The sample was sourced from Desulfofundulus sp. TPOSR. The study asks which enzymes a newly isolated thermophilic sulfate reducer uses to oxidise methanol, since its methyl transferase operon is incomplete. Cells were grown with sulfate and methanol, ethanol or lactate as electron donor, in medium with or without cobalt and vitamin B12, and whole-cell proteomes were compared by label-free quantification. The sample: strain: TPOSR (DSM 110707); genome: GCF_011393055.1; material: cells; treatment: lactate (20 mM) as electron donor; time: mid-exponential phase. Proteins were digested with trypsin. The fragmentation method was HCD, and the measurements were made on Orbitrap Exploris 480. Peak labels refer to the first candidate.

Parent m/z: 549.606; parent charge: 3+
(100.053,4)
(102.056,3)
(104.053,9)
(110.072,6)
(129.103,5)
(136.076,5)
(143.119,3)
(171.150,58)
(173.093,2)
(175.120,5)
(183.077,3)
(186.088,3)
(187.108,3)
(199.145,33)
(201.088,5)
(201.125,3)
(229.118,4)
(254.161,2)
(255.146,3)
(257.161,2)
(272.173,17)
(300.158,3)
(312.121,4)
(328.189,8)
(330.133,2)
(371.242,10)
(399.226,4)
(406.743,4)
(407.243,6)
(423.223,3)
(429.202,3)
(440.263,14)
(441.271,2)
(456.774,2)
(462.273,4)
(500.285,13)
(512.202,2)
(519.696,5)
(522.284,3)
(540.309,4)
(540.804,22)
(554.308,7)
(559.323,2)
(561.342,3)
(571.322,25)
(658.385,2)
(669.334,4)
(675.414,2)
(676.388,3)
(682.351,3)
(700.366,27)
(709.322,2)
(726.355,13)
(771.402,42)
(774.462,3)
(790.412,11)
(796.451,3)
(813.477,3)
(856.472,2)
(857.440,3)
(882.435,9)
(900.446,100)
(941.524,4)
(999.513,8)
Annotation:
M immonium	104.053
Y immonium	136.076
y2	187.108
y8++	429.202
y4	440.263
b4	462.273
y5	554.308
b5	561.342
y6	669.334
y7-NH3	709.322
y7	726.355
b8	790.412
Proposed peptides:
1) KYVAVDGGMGDNPRPA (almost certain, 99%)
Modified residues: none
Formula: C70H111N21O23S
Share of listed intensity explained: 13%
Bonds covered: 8 of 15
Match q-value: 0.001
Peptide ends: one end was not made by the enzyme
Order not fixed by the main ion series: K1-A4, D6-G8, P13-R14, P15-A16